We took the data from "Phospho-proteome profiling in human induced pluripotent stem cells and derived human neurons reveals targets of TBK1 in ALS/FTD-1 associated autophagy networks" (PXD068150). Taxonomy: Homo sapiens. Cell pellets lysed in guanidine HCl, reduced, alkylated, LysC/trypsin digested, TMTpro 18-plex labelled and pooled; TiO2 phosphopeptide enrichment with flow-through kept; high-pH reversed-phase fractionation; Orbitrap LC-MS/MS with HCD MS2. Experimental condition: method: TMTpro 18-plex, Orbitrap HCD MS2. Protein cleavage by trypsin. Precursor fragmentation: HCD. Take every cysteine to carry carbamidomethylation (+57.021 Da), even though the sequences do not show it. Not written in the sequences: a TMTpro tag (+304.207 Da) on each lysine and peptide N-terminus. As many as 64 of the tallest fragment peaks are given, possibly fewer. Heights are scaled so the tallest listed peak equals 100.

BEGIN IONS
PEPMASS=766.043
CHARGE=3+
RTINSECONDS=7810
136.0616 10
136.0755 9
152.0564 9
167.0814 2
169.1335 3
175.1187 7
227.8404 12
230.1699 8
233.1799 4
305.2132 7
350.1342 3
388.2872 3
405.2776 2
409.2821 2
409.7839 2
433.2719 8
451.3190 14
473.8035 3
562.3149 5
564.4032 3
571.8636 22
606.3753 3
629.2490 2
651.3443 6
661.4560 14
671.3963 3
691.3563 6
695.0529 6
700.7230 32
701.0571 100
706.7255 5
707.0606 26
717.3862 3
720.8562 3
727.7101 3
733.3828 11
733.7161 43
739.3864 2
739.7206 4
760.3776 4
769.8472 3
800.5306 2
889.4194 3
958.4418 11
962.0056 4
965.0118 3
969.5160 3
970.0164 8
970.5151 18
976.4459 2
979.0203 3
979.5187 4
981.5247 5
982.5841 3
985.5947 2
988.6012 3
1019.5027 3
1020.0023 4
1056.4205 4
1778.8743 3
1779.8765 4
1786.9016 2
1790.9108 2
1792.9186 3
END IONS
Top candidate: QEES[+79.9663]ES[+79.9663]PVERPLK
Confidence: high
Molecular formula: C80[13C]14H158N20[15N]4O37P2
Calculated mass: 2295.1046 Da
Share of listed intensity explained: 22%
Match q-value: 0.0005
Protein's organism: Homo sapiens
Precursor neutral mass: 2295.107 Da
Order taken from the database: S4-S6, P7-V8
Annotated peaks: 305.2132 is cleaved tag; 405.2776 is a1; 409.2821 is y4²⁺; 409.7839 is y4²⁺ M+1; 433.2719 is b1; 451.3190 is y1; 473.8035 is y5²⁺; 562.3149 is b2; 564.4032 is y2; 571.8636 is y7²⁺; 606.3753 is y8-H3PO4²⁺; 661.4560 is y3; 691.3563 is b3; 733.3828 is precursor-H3PO4³⁺; 800.5306 is y4-NH3; 889.4194 is b5-H3PO4; 1056.4205 is b6-H3PO4